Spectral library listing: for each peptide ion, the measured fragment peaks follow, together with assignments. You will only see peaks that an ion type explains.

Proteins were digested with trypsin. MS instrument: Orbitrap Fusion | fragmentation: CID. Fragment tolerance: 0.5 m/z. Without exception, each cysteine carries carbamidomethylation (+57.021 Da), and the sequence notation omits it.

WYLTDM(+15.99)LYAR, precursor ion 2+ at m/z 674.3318
246.1:13 <y2>
322.1:48 <a2>
350.2:40 <b2>
351.3:6 <b2 isotope>
409.2:23 <y3>
463.2:25 <b3>
499.7:6 <y8 2+>
522.4:8 <y4>
661.3:7 <b5-H2O>
665.6:49 <prec-H2O 2+>
784.5:31 <y6>
785.4:5 <y6 isotope>
885.5:61 <y7>
886.4:19 <y7 isotope>
998.5:100 <y8>
999.5:29 <y8 isotope>
1161.6:5 <y9>
Est. probability: 99%